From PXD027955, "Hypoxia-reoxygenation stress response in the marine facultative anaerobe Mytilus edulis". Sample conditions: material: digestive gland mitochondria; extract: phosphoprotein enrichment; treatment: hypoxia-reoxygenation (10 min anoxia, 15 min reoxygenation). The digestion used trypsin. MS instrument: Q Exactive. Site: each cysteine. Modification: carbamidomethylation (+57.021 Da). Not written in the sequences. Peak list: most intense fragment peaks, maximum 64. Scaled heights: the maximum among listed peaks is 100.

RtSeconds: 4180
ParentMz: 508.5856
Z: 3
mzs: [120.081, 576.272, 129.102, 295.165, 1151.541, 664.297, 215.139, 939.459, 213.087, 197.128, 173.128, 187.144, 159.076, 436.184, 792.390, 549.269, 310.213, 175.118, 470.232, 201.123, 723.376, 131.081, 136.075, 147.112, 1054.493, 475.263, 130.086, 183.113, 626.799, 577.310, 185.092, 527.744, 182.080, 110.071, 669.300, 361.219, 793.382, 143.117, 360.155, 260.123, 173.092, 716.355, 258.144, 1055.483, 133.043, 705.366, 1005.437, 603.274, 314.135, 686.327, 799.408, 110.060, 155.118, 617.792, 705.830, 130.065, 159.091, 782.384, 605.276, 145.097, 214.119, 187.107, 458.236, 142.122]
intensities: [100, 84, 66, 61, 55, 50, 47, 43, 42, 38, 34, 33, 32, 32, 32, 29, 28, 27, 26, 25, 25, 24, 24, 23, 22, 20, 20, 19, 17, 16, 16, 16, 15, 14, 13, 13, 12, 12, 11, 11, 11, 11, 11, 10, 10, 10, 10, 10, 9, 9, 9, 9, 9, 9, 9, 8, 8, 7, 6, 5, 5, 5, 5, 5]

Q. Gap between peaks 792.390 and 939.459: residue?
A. Here the gap is 147.069, a match for phenylalanine (F) with its residue mass of 147.068.

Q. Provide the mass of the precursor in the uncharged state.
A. Computed: 1522.735 Da. Method: (m/z − 1.00728) × 3.

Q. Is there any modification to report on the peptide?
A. No modification to report.

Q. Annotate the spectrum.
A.
mz,ion
120.081,immonium F
129.102,y1-18
130.086,y1-17
131.081,SA-28 internal
133.043,immonium C(cam)
145.097,AT-28 internal
147.112,y1
159.076,SA internal
173.092,AT internal
173.128,a2
183.113,b2-18
185.092,PD-28 internal
201.123,b2
213.087,PD internal
258.144,y2-18
260.123,SAT internal
314.135,TPD internal
360.155,PDF internal
436.184,y3
470.232,y7^2+
527.744,y8^2+
549.269,y4
576.272,y9^2+
603.274,PDFKD internal
617.792,y10-18^2+
626.799,y10^2+
664.297,y5
705.830,y12^2+
716.355,PDFKDI internal
792.390,y6
939.459,y7
1054.493,y8
1151.541,y9

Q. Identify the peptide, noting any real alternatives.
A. LSATPDFKDICEK (prob. 0.99)

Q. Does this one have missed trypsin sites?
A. n = 1; after K8.

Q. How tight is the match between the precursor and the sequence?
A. The deviation from the calculated m/z of 508.5852 is +0.8 ppm.

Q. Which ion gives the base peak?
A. It is immonium F at m/z 120.081: the immonium ion of phenylalanine.

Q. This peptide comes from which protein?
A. E2.7.3.3 (MEDL_52161, A0A8S3U7C5), residues 283 to 295.